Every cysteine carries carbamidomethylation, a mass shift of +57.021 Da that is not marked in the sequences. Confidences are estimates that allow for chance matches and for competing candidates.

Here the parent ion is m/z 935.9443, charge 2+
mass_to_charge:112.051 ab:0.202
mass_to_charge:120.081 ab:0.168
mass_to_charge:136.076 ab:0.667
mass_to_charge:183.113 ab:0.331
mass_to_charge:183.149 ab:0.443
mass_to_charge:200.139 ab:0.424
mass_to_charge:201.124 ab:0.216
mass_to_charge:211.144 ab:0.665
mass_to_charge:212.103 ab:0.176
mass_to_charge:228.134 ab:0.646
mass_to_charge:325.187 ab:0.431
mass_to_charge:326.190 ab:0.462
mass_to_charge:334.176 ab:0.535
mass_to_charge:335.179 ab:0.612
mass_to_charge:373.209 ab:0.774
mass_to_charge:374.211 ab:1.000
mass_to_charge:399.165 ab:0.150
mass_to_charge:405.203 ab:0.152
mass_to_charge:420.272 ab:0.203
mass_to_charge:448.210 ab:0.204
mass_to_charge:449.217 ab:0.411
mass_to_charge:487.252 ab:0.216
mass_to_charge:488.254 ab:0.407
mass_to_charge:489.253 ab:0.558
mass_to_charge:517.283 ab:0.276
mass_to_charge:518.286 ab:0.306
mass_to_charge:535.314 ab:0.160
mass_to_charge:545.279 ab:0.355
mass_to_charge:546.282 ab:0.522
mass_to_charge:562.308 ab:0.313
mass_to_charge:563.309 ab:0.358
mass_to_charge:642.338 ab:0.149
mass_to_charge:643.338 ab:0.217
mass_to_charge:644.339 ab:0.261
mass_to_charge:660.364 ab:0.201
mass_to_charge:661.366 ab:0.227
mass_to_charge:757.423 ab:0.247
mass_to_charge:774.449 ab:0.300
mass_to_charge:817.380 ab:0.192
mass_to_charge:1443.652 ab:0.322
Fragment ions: y8 817.380, y13 1443.652, b2 228.134, a2 200.139
Peptide call: QVVTPWDVEGGVDEQGR
Posterior probability: 50%

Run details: Source species: Saccharomyces cerevisiae. The sample: material: affinity-purified protein complexes from cell lysate; medium: YPD rich medium; time: grown to OD600 1.0; extract: anti-FLAG or IgG bead affinity purification, on-bead trypsin digest. enzyme=trypsin. Measured on Q Exactive HF (HCD).